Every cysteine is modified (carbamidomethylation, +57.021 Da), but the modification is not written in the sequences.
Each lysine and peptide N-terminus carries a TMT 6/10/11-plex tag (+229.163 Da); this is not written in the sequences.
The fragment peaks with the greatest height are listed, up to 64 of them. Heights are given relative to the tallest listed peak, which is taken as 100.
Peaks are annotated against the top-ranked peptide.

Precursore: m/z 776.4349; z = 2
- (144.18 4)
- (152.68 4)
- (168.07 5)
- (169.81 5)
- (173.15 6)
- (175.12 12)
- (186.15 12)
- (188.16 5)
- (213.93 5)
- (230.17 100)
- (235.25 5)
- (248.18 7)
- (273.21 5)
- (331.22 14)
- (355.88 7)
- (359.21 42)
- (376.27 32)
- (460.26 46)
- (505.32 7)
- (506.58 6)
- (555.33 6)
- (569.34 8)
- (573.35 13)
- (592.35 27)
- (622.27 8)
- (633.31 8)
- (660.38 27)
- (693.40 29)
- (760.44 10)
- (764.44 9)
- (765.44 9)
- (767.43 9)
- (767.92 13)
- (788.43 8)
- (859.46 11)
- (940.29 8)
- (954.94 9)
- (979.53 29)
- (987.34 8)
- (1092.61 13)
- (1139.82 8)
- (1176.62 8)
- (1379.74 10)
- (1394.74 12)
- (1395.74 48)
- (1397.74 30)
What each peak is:
376.27 → y1 +K
505.32 → y2 +E
592.35 → y3 +S
693.40 → y4 +T
764.44 → y5 +A
979.53 → y7 +SQ
1092.61 → y8 +I
359.21 → b1 +E
460.26 → b2 +T
573.35 → b3 +I
660.38 → b4 +S
788.43 → b5 +Q
859.46 → b6 +A
1176.62 → y9-NH3
555.33 → b3-H2O
331.22 → a1
760.44 → a5
767.43 → precursor-H2O++
767.92 → precursor-NH3++
230.17 → intact tag
Proposed peptide: ETISQATSEK - 99%
Mods: only the fixed ones | Precursor mass error: -0.3 ppm | Matched intensity: 64% | Backbone bonds with an ion: 9 of 9

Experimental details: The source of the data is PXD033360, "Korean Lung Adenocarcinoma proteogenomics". Sample species: Homo sapiens. Recorded for this sample: material: lung tissue; clinical group: never-smoker lung adenocarcinoma without EGFR or ALK alteration; extract: tryptic peptides, high-pH reversed-phase fraction, global proteome; fraction: 3. Protease for the digest: trypsin. Measured on Q Exactive (HCD).